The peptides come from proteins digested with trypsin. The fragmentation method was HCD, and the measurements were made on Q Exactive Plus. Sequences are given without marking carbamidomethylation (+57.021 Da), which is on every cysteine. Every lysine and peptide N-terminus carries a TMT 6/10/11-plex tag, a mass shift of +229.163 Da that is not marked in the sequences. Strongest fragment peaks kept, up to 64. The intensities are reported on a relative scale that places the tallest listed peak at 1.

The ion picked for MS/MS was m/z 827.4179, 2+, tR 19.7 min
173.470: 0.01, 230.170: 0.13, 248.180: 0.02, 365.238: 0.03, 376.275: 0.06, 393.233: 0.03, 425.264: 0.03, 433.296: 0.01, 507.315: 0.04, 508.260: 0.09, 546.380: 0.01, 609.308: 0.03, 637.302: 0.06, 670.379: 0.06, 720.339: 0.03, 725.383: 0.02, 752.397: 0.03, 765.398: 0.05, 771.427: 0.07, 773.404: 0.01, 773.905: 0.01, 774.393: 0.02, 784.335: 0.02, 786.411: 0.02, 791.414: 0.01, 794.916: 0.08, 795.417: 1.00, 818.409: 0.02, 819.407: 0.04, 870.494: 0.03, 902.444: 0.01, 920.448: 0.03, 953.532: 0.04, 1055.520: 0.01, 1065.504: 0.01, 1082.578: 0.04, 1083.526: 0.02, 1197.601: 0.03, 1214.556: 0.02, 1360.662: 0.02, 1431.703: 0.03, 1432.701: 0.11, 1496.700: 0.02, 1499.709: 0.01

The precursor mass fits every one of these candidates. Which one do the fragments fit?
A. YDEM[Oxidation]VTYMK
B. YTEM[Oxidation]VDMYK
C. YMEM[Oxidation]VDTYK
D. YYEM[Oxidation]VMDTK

The answer is A. Matched b and y ions stand at 9 for A, 3 for B, 2 for C and 2 for D.

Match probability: 0.99
Peak annotations: {"230.170": "tag ion", "365.238": "a(1)", "376.275": "y(1)", "393.233": "b(1)", "507.315": "y(2)", "508.260": "b(2)", "609.308": "a(3)", "637.302": "b(3)", "670.379": "y(3)", "720.339": "b(4)-CH4SO", "771.427": "y(4)", "784.335": "b(4)", "795.417": "precursor-CH4SO++", "818.409": "precursor-H2O++", "819.407": "b(5)-CH4SO", "870.494": "y(5)", "953.532": "y(6)-CH4SO", "1082.578": "y(7)-CH4SO", "1197.601": "y(8)-CH4SO", "1214.556": "b(8)-CH4SO"}